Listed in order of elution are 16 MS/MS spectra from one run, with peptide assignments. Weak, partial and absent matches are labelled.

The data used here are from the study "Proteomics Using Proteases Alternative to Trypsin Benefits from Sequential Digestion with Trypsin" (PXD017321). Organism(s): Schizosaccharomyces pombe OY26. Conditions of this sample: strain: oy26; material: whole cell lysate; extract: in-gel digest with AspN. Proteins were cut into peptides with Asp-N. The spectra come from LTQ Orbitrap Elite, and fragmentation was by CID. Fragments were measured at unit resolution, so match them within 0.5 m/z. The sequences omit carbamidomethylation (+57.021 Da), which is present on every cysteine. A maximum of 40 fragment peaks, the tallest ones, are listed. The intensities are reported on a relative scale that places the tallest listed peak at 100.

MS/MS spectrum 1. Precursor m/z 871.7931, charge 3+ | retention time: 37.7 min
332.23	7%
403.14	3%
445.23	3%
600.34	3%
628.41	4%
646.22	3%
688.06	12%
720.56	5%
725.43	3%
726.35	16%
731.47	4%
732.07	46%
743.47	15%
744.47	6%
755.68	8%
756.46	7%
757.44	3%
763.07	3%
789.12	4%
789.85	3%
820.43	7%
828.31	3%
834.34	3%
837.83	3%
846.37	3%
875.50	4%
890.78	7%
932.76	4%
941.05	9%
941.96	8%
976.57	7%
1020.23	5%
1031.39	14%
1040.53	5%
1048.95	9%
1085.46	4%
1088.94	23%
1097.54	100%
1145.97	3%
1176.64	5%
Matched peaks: 445.23 is y(4)+ | 763.07 is y(14)++ | 890.78 is y(17)++ +APS | 941.05 is y(18)++ +T | 1020.23 is y(20)++ +SA | 1048.95 is y(21)++ +G | 1097.54 is y(22)++ +P | 732.07 is y(22)+++ | 834.34 is b(9)+ | 1088.94 is y(22)-NH3++ | 403.14 is b(4)-H2O+
Candidate peptides:
1) DFSAPGSATAPSKPAAQKKKAEPSKN, probability 90%
Elemental formula: C113H185N33O38
Protein's organism: Schizosaccharomyces pombe
Measured neutral mass: 2612.357 Da

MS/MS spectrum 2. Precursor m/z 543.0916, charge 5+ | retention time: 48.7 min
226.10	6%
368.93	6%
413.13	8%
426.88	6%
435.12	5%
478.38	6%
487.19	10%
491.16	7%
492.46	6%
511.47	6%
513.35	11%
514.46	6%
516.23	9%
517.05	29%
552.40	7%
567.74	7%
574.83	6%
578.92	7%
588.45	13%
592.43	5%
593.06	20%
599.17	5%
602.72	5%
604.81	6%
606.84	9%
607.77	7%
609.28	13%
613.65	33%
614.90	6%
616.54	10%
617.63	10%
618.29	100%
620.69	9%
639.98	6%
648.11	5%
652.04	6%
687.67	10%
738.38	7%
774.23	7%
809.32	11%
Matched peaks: 552.40 is y(9)++ | 687.67 is y(12)++ +AAK | 516.23 is y(14)+++ +AT | 809.32 is y(15)++ +A | 226.10 is b(2)-H2O+ | 616.54 is y(5)+ or y(10)++
Candidate peptides:
1) DKTTVRCPHAATAAKMAERITRAR, probability 90%
Elemental formula: C111H195N41O34S2
Protein's organism: Schizosaccharomyces pombe
Measured neutral mass: 2710.422 Da

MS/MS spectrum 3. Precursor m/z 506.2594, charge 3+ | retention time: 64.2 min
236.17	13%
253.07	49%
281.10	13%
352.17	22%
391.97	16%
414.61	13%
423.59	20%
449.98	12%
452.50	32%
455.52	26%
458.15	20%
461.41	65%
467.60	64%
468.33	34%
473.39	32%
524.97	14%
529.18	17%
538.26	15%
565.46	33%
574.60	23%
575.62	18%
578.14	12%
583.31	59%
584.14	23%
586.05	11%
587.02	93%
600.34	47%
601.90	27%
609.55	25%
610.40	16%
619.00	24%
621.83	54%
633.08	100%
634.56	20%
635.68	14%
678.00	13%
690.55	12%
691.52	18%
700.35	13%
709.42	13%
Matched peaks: 281.10 is y(2)+ +YV | 583.31 is y(10)++ | 633.08 is y(11)++ +V | 468.33 is y(12)+++ +H | 253.07 is b(2)+ +DH | 352.17 is b(3)+ +V | 619.00 is b(11)++ | 700.35 is b(12)++ +Y | 467.60 is b(12)+++ | 691.52 is b(12)-H2O++ | 538.26 is y(4)+ or b(5)+
Candidate peptides:
1) DHVGELEKAEKYV, probability 99%
Elemental formula: C67H105N17O23
Protein's organism: Schizosaccharomyces pombe
Measured neutral mass: 1515.756 Da

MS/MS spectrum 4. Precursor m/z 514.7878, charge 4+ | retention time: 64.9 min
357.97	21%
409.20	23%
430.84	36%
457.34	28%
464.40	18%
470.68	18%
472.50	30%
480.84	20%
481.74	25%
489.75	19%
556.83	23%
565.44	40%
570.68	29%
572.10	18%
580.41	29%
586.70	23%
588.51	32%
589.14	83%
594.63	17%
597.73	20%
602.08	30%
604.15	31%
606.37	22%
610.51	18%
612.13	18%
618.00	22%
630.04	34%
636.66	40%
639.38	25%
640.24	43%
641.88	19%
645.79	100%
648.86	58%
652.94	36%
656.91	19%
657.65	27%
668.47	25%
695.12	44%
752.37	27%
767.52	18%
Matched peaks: 752.37 is y(7)+ | 589.14 is y(11)++ | 645.79 is y(12)++ +L | 430.84 is y(12)+++ | 695.12 is y(13)++ +V | 668.47 is b(7)+ | 767.52 is b(8)+ +V | 652.94 is b(13)++
Candidate peptides:
1) GIKGLAQVLSEHAPASVKHN, probability 90%
Elemental formula: C90H150N28O27
Protein's organism: Schizosaccharomyces pombe
Measured neutral mass: 2055.122 Da

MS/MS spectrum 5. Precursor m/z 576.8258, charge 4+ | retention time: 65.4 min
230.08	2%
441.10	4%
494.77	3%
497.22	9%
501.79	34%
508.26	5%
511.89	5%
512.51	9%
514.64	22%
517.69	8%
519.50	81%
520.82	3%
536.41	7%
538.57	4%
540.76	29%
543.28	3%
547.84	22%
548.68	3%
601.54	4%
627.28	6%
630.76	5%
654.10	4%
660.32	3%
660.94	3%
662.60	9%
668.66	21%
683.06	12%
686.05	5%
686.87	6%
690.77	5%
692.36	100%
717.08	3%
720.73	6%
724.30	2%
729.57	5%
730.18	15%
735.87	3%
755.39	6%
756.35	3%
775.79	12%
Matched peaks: 519.50 is y(9)++ | 775.79 is y(15)++ | 517.69 is y(15)+++ | 627.28 is b(5)+ | 755.39 is b(6)+ +K | 668.66 is b(18)+++ | 692.36 is b(19)+++ +A | 497.22 is b(4)-NH3+ | 540.76 is b(10)-NH3++ or b(10)-H2O++ | 756.35 is b(6)+ isotope
Candidate peptides:
1) DRELLKPSASVALQRHSNALV, probability 99%
Elemental formula: C99H170N32O31
Protein's organism: Schizosaccharomyces pombe
Measured neutral mass: 2303.274 Da

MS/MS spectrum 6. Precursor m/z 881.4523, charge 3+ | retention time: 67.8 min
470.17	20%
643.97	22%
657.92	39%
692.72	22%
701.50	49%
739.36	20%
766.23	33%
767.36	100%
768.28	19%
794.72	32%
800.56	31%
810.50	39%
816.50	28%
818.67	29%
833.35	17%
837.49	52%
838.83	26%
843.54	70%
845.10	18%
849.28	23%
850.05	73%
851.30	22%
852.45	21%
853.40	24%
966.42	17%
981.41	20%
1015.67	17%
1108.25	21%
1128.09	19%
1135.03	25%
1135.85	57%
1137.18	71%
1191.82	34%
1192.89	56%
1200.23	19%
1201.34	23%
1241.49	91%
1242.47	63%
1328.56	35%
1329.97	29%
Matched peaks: 981.41 is y(8)+ | 1241.49 is y(10)+ +PY | 1328.56 is y(11)+ +S | 1135.85 is y(20)++ | 1200.23 is y(21)++ +K | 800.56 is y(21)+++ | 657.92 is b(12)++ | 701.50 is b(13)++ +S | 1135.03 is b(20)++ | 1242.47 is y(10)+ isotope
Candidate peptides:
1) DKKGPAAIQKNYSPYYNTIDDLK, probability 90%
Elemental formula: C119H184N30O38
Protein's organism: Homo sapiens
Measured neutral mass: 2641.335 Da

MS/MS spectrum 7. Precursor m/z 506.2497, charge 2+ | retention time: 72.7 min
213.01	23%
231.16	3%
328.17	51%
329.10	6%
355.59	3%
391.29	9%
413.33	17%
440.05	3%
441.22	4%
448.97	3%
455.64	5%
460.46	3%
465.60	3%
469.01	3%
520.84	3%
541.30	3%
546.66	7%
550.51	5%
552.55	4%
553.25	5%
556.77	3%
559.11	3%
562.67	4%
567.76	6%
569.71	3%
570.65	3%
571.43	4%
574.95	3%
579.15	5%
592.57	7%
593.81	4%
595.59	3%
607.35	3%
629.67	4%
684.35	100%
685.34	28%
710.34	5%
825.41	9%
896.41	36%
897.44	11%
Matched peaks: 231.16 is y(2)+ +DP | 328.17 is y(3)+ +P | 441.22 is y(4)+ +I | 825.41 is y(7)+ +PRM | 413.33 is y(7)++ | 896.41 is y(8)+ +A | 684.35 is b(6)+ | 391.29 is b(7)++ +P | 213.01 is y(2)-H2O+ | 710.34 is y(6)-H2O+ | 553.25 is b(5)-H2O+ | 685.34 is b(6)+ isotope | 897.44 is y(8)+ isotope
Candidate peptides:
1) DAPRMIPDP, probability 98%
Elemental formula: C43H70N12O14S
Protein's organism: Schizosaccharomyces pombe
Measured neutral mass: 1010.485 Da

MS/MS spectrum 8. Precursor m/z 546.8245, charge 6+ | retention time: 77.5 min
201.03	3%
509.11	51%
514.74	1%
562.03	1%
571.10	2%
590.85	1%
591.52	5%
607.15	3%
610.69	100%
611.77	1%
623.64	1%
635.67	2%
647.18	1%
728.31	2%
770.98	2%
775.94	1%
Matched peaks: 728.31 is y(6)+ | 635.67 is y(10)++ | 201.03 is a(2)+
Candidate peptides:
1) DIPGVRFKVVKVAGVGLSALFHEKKEKPRA, probability 60%
Measured neutral mass: 3274.903 Da

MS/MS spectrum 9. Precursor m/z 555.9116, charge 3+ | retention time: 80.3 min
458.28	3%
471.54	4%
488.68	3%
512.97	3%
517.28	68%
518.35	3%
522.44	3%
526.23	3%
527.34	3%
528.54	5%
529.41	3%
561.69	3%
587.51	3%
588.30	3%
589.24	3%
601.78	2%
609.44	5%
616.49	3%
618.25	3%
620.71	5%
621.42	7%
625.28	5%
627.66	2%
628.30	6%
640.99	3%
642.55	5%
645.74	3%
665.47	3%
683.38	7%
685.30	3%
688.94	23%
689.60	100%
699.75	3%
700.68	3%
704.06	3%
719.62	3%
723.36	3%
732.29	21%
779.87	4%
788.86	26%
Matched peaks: 788.86 is b(14)++ | 732.29 is y(13)++ or b(13)++
Candidate peptides:
1) DSDPRTMVEQSCGIA, probability 60%
Measured neutral mass: 1664.713 Da

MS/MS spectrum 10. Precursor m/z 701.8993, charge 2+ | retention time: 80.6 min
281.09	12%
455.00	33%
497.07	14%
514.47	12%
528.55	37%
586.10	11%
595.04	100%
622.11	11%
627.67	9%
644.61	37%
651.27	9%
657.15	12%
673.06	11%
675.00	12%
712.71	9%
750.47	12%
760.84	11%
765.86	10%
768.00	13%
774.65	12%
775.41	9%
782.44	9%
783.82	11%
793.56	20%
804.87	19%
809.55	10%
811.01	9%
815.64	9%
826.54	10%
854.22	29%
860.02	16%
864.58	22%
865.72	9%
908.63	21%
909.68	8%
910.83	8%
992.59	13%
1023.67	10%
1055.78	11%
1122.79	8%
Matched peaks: 281.09 is y(2)+ +FD | 793.56 is y(7)+ | 864.58 is y(8)+ +A | 992.59 is y(9)+ +K | 497.07 is y(9)++ | 595.04 is y(11)++ +PV | 644.61 is y(12)++ +V | 782.44 is b(8)+ | 1023.67 is b(10)+ +KI | 1122.79 is b(11)+ +V | 865.72 is y(8)+ isotope
Candidate peptides:
1) DVPVKAATKIVFD, probability 99%
Elemental formula: C65H107N15O19
Protein's organism: Schizosaccharomyces pombe
Measured neutral mass: 1401.784 Da

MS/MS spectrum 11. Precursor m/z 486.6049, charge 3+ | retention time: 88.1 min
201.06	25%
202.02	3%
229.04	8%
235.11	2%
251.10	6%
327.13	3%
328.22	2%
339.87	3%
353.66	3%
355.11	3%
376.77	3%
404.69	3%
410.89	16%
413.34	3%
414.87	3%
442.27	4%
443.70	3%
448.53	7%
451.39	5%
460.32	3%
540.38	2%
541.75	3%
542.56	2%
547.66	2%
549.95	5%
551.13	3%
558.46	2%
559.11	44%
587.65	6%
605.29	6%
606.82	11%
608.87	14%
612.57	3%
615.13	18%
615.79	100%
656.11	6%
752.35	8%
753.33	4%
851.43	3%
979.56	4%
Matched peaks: 235.11 is y(2)+ +SE | 605.29 is y(5)+ +EKL | 752.35 is y(6)+ +F | 376.77 is y(6)++ | 851.43 is y(7)+ +V | 979.56 is y(8)+ +K | 559.11 is y(9)++ +H | 615.79 is y(10)++ +I | 410.89 is y(10)+++ | 229.04 is b(2)+ +DI | 353.66 is b(6)++ | 612.57 is b(10)++ | 656.11 is b(11)++ +S | 201.06 is a(2)+ | 606.82 is y(10)-NH3++ or y(10)-H2O++ | 753.33 is y(6)+ isotope
Candidate peptides:
1) DIIHKVFEKLSE, probability 99%
Elemental formula: C67H108N16O20
Protein's organism: Schizosaccharomyces pombe
Measured neutral mass: 1456.793 Da

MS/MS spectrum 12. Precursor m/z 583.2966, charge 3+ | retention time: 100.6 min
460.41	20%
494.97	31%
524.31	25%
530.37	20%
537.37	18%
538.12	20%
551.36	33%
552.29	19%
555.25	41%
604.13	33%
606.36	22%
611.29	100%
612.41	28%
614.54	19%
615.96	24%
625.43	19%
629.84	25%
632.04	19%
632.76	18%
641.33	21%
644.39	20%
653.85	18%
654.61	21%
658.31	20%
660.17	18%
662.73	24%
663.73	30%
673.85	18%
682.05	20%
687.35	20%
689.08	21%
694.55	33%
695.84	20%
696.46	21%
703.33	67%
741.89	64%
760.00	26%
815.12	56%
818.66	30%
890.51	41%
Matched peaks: 524.31 is y(4)+ | 611.29 is y(5)+ +S | 629.84 is y(11)++ | 760.00 is y(13)++ +LF | 815.12 is b(14)++ | 703.33 is b(6)+ or y(12)++ | 612.41 is y(5)+ isotope
Candidate peptides:
1) DNLFRGFSSLSTRFT, probability 99%
Elemental formula: C78H118N22O24
Protein's organism: Schizosaccharomyces pombe
Measured neutral mass: 1746.868 Da

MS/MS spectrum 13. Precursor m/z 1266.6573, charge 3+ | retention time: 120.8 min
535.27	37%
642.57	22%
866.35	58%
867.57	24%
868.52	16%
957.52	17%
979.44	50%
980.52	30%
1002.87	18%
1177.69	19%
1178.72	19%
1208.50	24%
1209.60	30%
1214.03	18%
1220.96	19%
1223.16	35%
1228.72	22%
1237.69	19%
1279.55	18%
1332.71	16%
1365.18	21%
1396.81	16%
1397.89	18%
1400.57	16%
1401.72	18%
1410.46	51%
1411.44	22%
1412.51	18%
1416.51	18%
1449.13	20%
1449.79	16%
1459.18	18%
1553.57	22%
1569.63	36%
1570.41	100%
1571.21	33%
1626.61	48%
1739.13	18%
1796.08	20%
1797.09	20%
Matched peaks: 535.27 is y(5)+ | 866.35 is y(8)+ +PYA | 979.44 is y(9)+ +I | 1208.50 is y(12)+ +GGD | 1449.79 is y(14)+ +QI | 1365.18 is y(26)++ | 1400.57 is y(27)++ +A | 1569.63 is y(30)++ +PEL | 1626.61 is y(31)++ +L | 1410.46 is b(27)++ | 980.52 is y(9)+ isotope
Candidate peptides:
1) [Acetyl]-ATGFKLPELAPVKSAWGPPETEQIGGDIPYAPFSKG, probability 90%
Elemental formula: C177H265N41O52
Protein's organism: Schizosaccharomyces pombe
Measured neutral mass: 3796.950 Da

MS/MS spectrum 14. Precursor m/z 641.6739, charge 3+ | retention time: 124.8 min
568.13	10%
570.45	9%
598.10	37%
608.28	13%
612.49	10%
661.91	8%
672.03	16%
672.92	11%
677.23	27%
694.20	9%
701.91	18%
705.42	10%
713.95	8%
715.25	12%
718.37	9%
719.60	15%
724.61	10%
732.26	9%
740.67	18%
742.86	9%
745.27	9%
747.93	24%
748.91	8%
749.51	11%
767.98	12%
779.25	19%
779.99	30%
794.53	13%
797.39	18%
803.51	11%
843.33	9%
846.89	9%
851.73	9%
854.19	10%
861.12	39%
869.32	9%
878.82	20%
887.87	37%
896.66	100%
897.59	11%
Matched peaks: 672.03 is b(14)++ | 861.12 is b(17)++ +SKY | 896.66 is b(18)++ +A
Candidate peptides:
1) DAASTANAITLELASKYAL, probability 90%
Elemental formula: C84H139N21O30
Protein's organism: Schizosaccharomyces pombe
Measured neutral mass: 1922.000 Da

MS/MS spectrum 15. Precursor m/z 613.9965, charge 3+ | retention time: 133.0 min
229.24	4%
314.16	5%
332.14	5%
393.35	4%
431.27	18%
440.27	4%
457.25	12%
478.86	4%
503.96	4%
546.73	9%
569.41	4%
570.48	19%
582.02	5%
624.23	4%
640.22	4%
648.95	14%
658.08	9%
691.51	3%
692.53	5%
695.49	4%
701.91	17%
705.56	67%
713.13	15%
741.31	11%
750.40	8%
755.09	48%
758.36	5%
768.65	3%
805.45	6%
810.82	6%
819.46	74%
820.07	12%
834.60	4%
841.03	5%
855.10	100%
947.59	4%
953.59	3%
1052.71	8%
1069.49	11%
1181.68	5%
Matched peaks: 332.14 is y(3)+ +EAL | 431.27 is y(4)+ +V | 692.53 is y(13)++ | 457.25 is b(4)+ | 1069.49 is b(10)+ | 648.95 is b(12)++ +KV | 705.56 is b(13)++ +L | 755.09 is b(14)++ +V | 819.46 is b(15)++ +E | 855.10 is b(16)++ +A | 314.16 is y(3)-H2O+ | 805.45 is y(15)-H2O++
Candidate peptides:
1) DPMIPDSEALKVLVEAL, probability 90%
Elemental formula: C82H138N18O27S
Protein's organism: Schizosaccharomyces pombe
Measured neutral mass: 1838.968 Da

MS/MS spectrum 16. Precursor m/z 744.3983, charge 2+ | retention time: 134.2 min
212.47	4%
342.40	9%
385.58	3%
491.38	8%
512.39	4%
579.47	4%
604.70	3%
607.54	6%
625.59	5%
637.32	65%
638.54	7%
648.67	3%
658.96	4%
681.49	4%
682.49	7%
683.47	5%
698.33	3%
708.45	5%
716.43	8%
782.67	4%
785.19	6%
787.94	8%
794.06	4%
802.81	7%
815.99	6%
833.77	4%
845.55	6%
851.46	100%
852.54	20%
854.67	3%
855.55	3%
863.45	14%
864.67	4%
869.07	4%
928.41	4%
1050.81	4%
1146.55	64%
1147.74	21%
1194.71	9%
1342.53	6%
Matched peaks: 637.32 is y(5)+ | 863.45 is y(7)+ +LI | 1146.55 is y(9)+ +PW | 342.40 is b(3)+ +DLI | 625.59 is b(5)+ +PW | 851.46 is b(7)+ +LI | 1194.71 is b(10)+ +SQQ | 845.55 is y(7)-H2O+ | 607.54 is b(5)-H2O+ | 852.54 is b(7)+ isotope | 1147.74 is y(9)+ isotope
Candidate peptides:
1) DLIPWLISQQFQ, probability 90%
Elemental formula: C71H106N16O19
Protein's organism: Schizosaccharomyces pombe
Measured neutral mass: 1486.782 Da